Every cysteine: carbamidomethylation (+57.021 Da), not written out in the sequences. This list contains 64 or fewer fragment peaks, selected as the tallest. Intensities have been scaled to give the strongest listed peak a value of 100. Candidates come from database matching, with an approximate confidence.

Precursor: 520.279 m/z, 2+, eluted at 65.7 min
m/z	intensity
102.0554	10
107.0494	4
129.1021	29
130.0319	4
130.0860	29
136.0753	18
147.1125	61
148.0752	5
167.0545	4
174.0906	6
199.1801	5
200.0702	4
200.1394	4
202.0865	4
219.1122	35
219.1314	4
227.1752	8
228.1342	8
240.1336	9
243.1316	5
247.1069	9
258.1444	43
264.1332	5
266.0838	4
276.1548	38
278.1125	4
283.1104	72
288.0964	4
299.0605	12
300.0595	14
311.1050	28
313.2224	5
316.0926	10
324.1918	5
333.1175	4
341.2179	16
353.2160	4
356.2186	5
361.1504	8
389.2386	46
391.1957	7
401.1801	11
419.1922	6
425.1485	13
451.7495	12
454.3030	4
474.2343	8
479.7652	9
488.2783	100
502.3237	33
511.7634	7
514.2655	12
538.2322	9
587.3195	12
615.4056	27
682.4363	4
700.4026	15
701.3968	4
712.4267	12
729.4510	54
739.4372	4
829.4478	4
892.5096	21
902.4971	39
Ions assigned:
147.1125	y1
276.1548	y2
389.2386	y3
502.3237	y4
615.4056	y5
729.4510	y6
892.5096	y7
311.1050	b2
425.1485	b3
538.2322	b4
129.1021	y1-18
130.0860	y1-17
258.1444	y2-18
712.4267	y6-17
356.2186	y6-18^2
247.1069	b2-64
361.1504	b3-64
474.2343	b4-64
587.3195	b5-64
700.4026	b6-64
829.4478	b7-64
283.1104	a2
488.2783	precursor-64^2
511.7634	precursor-17^2
199.1801	int(LL-28)
200.1394	int(NL-28)
227.1752	int(LL)
228.1342	int(NL)
243.1316	int(LE)
278.1125	int(YN)
341.2179	int(NLL)
391.1957	int(YNL)
454.3030	int(NLLL)
102.0554	immonium E
136.0753	immonium Y
Top hit: M(ox)YNLLLEK (near certain)
PTMs: oxidation on M1; Formula: C47H78N10O14S; Calculated monoisotopic mass: 1038.5420 Da; Share of listed intensity explained: 76%; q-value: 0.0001; Protein: Peptidase C14 caspase domain-containing protein (AXG93_237s1000, A0A176VKF0); Organism: Marchantia polymorpha; Residues whose order the peaks leave open: none

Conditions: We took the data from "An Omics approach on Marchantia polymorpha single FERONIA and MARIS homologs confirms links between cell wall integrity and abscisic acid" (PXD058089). Sampled organism(s): Marchantia polymorpha. Recorded for this sample: run type: fraction series; material: thallus with rhizoids; pooled conditions: Tak-1, Tak-2, Mpfer-1, Mpmri-1; extract: strong cation exchange fractionation; fraction: SCX fraction 7. The proteins underwent trypsin digestion. Measured on Q Exactive Plus (HCD).